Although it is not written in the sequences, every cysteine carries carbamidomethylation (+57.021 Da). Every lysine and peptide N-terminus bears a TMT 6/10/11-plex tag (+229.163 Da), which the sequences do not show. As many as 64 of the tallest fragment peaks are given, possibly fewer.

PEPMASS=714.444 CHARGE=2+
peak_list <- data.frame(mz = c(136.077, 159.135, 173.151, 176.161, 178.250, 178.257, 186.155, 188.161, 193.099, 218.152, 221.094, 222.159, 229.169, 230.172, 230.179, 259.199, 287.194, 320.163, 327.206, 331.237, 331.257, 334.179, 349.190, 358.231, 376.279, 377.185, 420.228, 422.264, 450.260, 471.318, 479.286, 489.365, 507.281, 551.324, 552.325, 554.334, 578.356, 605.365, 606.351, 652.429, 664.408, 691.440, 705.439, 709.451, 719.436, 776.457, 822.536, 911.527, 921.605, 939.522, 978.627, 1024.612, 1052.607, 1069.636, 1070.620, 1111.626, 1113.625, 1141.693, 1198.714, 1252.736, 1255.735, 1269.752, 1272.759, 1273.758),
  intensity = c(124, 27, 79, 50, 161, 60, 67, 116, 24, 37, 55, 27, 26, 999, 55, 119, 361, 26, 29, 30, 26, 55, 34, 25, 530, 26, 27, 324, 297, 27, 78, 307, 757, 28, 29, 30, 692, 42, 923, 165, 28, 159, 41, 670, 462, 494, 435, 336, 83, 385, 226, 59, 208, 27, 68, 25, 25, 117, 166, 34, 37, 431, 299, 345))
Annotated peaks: 136.077 [immonium Y], 193.099 [int. YG-CO], 221.094 [int. YG], 230.172 [intact tag], 259.199 [a_1], 287.194 [b_1], 320.163 [int. YGV], 327.206 [int. GVIG], 334.179 [int. IGY], 376.279 [y_1], 422.264 [a_2], 450.260 [b_2], 479.286 [a_3], 489.365 [y_2], 507.281 [b_3], 578.356 [a_4], 606.351 [b_4], 652.429 [y_3], 691.440 [y_4-H2O], 705.439 [p-H2O²⁺], 709.451 [y_4], 719.436 [b_5], 776.457 [b_6], 822.536 [y_5], 911.527 [a_7], 921.605 [y_6], 939.522 [b_7], 978.627 [y_7], 1024.612 [a_8], 1052.607 [b_8], 1141.693 [y_8]
Peptide candidates:
1) GYGVIGYLK	99%
Modifications: only the fixed ones
Explained intensity: 79%
Protein match: GTP cyclohydrolase 1 type 2 homolog (Dhaf_4214, B8FTX9)
Stretches of unproven order: none

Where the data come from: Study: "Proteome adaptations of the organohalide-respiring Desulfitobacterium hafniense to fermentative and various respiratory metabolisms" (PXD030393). Organism of origin: Desulfitobacterium hafniense DCB-2. Recorded for this sample: strain: DCB-2; material: cells; extract: OFF-Gel peptide fraction; fraction: 12. Digested with trypsin. Fragmentation by HCD; spectra measured on Orbitrap Fusion Lumos.